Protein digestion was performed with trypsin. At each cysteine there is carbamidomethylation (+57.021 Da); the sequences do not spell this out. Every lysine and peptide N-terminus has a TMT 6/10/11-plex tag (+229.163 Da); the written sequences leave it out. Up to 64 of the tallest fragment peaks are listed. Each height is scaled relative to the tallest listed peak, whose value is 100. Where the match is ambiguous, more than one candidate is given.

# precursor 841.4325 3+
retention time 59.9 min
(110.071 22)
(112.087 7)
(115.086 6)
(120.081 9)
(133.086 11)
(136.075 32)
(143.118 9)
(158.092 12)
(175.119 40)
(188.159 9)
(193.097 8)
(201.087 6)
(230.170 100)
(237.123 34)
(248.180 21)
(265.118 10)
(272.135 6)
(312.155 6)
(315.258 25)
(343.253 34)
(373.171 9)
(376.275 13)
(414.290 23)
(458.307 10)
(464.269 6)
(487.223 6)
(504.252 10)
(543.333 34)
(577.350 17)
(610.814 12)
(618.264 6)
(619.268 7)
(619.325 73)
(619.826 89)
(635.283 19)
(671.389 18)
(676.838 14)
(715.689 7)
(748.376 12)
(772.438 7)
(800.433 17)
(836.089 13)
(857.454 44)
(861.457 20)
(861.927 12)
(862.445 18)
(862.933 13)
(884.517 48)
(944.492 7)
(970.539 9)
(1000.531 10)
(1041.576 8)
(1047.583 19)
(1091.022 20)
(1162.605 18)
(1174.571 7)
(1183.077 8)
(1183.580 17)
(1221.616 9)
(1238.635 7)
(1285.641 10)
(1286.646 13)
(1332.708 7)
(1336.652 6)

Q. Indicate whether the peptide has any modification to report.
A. No, none to report.

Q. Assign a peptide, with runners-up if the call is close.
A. {"IAEQEGIAEDGYRLIMNTNR": "high"}

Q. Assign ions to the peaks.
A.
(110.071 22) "?"
(112.087 7) "imm R-NH3"
(115.086 6) "?"
(120.081 9) "?"
(133.086 11) "?"
(136.075 32) "imm Y"
(143.118 9) "?"
(158.092 12) "y1-NH3"
(175.119 40) "y1"
(188.159 9) "?"
(193.097 8) "?"
(201.087 6) "int. AE"
(230.170 100) "whole tag"
(237.123 34) "?"
(248.180 21) "?"
(265.118 10) "?"
(272.135 6) "y2-NH3"
(312.155 6) "?"
(315.258 25) "a1"
(343.253 34) "b1"
(373.171 9) "?"
(376.275 13) "?"
(414.290 23) "b2"
(458.307 10) "?"
(464.269 6) "?"
(487.223 6) "y4-NH3"
(504.252 10) "y4"
(543.333 34) "b3"
(577.350 17) "?"
(610.814 12) "y10-NH3++"
(618.264 6) "y5-NH3"
(619.268 7) "?"
(619.325 73) "y10++"
(619.826 89) "y10++ 13C"
(635.283 19) "?"
(671.389 18) "b4"
(676.838 14) "y11++"
(715.689 7) "?"
(748.376 12) "y6"
(772.438 7) "a5"
(800.433 17) "b5"
(836.089 13) "?"
(857.454 44) "b6"
(861.457 20) "y7"
(861.927 12) "y15++"
(862.445 18) "?"
(862.933 13) "?"
(884.517 48) "?"
(944.492 7) "b15++"
(970.539 9) "b7"
(1000.531 10) "y8-NH3"
(1041.576 8) "b8"
(1047.583 19) "?"
(1091.022 20) "?"
(1162.605 18) "y9-H2O"
(1174.571 7) "?"
(1183.077 8) "?"
(1183.580 17) "?"
(1221.616 9) "?"
(1238.635 7) "?"
(1285.641 10) "b10"
(1286.646 13) "b10 13C"
(1332.708 7) "?"
(1336.652 6) "?"

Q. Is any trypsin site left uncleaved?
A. 1 found, after R13.